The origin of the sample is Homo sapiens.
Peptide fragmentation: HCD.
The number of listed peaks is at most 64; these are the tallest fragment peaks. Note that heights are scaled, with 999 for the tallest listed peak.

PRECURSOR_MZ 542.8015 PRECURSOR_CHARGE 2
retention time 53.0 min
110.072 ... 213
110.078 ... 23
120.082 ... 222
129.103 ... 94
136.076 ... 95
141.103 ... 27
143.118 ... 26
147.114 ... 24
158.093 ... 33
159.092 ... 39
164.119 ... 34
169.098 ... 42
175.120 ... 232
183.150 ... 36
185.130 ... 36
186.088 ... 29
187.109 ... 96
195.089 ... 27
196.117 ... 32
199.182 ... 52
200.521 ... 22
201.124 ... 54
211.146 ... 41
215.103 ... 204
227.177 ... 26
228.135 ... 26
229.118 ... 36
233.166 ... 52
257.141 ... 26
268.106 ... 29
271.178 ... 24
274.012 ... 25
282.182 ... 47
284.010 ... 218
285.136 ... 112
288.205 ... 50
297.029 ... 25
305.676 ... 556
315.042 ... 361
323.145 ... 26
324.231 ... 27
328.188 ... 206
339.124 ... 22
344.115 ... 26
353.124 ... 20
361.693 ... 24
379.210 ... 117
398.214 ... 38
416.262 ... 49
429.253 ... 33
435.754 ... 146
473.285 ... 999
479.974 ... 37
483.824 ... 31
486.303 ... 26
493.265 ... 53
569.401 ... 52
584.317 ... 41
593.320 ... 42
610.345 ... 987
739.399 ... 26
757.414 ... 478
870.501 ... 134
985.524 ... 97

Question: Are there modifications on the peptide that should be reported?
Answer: No, nothing to report.

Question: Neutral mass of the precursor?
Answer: Neutral mass = 2 × (m/z − 1.00728) = 1083.588 Da.

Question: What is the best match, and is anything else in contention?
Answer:
1. VDLFHGQLR (prob. 0.99)

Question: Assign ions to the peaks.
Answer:
175.120,y1
288.205,y2
416.262,y3
473.285,y4
610.345,y5
305.676,y5++
757.414,y6
379.210,y6++
870.501,y7
435.754,y7++
985.524,y8
493.265,y8++
215.103,b2
328.188,b3
158.093,y1-NH3
271.178,y2-NH3
593.320,y5-NH3
187.109,a2
186.088,int GQ
195.089,int HG
201.124,int DL-CO
229.118,int DL
257.141,int FH-CO
285.136,int FH
110.072,Imm-H
120.082,Imm-F

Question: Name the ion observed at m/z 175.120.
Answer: The annotation at m/z 175.120 is y1, which stands for the last residue (R), charge 1+.

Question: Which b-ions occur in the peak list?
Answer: b2 and b3.

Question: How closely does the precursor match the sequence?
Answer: From the calculated m/z, 542.7985, an error of +5.5 ppm follows.